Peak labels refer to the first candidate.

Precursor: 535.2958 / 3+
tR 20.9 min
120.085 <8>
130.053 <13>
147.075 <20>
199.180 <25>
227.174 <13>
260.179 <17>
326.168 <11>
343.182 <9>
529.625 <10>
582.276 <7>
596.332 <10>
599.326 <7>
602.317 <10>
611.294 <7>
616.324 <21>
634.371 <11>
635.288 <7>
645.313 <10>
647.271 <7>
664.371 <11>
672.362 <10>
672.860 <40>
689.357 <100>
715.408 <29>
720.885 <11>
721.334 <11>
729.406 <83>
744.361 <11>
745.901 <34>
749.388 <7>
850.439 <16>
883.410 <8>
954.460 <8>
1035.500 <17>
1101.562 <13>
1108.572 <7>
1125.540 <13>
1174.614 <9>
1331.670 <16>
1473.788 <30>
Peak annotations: y1 +Q at 147.075 | y5 at 634.371 | y6 +D at 749.388 | y7 +T at 850.439 | y9 +AN at 1035.500 | y10 2+ +R at 596.332 | y11 2+ +W at 689.357 | y12 2+ +L at 745.901 | b2 +LL at 227.174 | b10 2+ at 599.326 | b11 2+ +F at 672.860 | b12 2+ +L at 729.406 | y1-NH3 at 130.053 | y10-NH3 at 1174.614 | y12-NH3 at 1473.788 | b9-H2O at 1108.572 | b11-NH3 2+ at 664.371 | b12-NH3 2+ at 720.885 | a2 at 199.180 | p-NH3 3+ at 529.625 | internal-WR at 343.182
Possible sequences:
1. LLWRANTDRAFLQ, probability 99%
Formula: C73H114N22O19; Bonds covered: 10 of 12; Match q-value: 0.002; From protein: Lymphotoxin-alpha (LTA, P01374); Location: 77-89; Taxon: Homo sapiens; Precursor neutral mass: 1602.866 Da

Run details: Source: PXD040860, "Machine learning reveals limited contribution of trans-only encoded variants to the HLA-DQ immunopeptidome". The sample derives from Homo sapiens. Experimental condition: run type: fraction series; strain: IHW09093; material: HLA-homozygous B lymphoblastoid cells; medium: RPMI with 15% fetal bovine serum and sodium pyruvate; extract: HLA-DQ-bound peptides (SPVL3 antibody affinity eluate); fraction: RP-HPLC fraction 22. Keep in mind that nobody digested this sample with a protease before measuring it. Measured on TripleTOF 5600.